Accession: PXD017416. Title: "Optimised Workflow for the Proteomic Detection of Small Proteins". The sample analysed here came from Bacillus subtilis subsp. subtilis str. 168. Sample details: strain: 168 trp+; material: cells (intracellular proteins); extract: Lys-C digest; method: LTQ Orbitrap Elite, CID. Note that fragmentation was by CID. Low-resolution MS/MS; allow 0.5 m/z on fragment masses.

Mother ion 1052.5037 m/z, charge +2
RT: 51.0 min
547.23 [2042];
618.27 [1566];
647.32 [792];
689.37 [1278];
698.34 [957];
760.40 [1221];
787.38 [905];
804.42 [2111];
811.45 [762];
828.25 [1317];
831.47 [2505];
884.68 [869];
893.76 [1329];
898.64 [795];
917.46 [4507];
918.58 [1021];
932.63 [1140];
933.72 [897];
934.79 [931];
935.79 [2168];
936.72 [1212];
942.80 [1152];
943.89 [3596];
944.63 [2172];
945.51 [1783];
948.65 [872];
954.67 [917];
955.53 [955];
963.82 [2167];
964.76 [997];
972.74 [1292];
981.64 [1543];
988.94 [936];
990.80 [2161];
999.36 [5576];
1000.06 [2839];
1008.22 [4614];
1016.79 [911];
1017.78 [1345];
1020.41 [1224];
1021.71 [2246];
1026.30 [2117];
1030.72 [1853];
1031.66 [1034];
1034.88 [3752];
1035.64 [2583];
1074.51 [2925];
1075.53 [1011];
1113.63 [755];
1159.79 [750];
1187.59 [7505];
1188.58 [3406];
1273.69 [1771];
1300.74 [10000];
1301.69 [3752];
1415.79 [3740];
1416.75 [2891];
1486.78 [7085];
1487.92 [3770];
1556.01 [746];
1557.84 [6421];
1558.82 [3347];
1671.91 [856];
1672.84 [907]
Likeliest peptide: TMEERLANEILDAANNTGAA - very high
Molecular formula: C85H142N26O34S; Monoisotopic mass: 2102.9902 Da; Error: +1.2 ppm; Bond coverage: 13 of 19; Organism: Bacillus subtilis; Measured neutral mass: 2102.993 Da; Specificity: one end was not made by the enzyme; Order not fixed by the main ion series: T1-R5, N16-G18
Assigned peaks:
547.23 [2042] y6;
618.27 [1566] y7;
647.32 [792] b5;
689.37 [1278] y8;
698.34 [957] n/a;
760.40 [1221] b6;
787.38 [905] y9-NH3;
804.42 [2111] y9;
811.45 [762] n/a;
828.25 [1317] n/a;
831.47 [2505] b7;
884.68 [869] n/a;
893.76 [1329] n/a;
898.64 [795] n/a;
917.46 [4507] y10;
918.58 [1021] y10 isotope;
932.63 [1140] n/a;
933.72 [897] n/a;
934.79 [931] n/a;
935.79 [2168] n/a;
936.72 [1212] n/a;
942.80 [1152] n/a;
943.89 [3596] n/a;
944.63 [2172] n/a;
945.51 [1783] b8;
948.65 [872] n/a;
954.67 [917] n/a;
955.53 [955] n/a;
963.82 [2167] n/a;
964.76 [997] n/a;
972.74 [1292] b18++;
981.64 [1543] n/a;
988.94 [936] n/a;
990.80 [2161] n/a;
999.36 [5576] n/a;
1000.06 [2839] n/a;
1008.22 [4614] b19++;
1016.79 [911] n/a;
1017.78 [1345] n/a;
1020.41 [1224] n/a;
1021.71 [2246] n/a;
1026.30 [2117] n/a;
1030.72 [1853] n/a;
1031.66 [1034] n/a;
1034.88 [3752] n/a;
1035.64 [2583] n/a;
1074.51 [2925] b9;
1075.53 [1011] b9 isotope;
1113.63 [755] n/a;
1159.79 [750] n/a;
1187.59 [7505] b10;
1188.58 [3406] b10 isotope;
1273.69 [1771] y13;
1300.74 [10000] b11;
1301.69 [3752] b11 isotope;
1415.79 [3740] b12;
1416.75 [2891] b12 isotope;
1486.78 [7085] b13;
1487.92 [3770] b13 isotope;
1556.01 [746] n/a;
1557.84 [6421] b14;
1558.82 [3347] b14 isotope;
1671.91 [856] b15;
1672.84 [907] b15 isotope